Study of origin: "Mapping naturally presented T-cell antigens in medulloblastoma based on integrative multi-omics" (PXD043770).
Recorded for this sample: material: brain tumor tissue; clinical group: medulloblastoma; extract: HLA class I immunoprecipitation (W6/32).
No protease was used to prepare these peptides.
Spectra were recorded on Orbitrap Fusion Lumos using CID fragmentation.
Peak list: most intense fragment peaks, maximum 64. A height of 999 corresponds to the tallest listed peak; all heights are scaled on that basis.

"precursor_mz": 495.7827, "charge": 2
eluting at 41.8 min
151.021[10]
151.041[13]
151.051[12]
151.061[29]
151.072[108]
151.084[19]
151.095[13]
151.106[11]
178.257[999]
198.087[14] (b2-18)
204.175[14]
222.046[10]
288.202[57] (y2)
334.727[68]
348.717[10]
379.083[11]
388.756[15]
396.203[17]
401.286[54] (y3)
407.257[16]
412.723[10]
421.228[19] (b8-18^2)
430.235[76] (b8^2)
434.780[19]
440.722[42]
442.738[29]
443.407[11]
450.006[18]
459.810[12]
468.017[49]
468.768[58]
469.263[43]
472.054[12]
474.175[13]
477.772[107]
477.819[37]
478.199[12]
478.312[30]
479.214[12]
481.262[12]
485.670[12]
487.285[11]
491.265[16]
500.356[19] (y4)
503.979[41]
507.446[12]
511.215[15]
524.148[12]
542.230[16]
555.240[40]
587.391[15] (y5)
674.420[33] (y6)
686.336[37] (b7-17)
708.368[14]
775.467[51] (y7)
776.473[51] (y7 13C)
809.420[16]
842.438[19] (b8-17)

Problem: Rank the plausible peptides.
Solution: QSTSSVIRL
ID confidence: confident

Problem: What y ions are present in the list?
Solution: y2, y3, y4, y5, y6 and y7.

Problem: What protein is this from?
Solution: Hairy/enhancer-of-split related with YRPW motif protein 2 (HEY2, Q9UBP5), residues 29 to 37.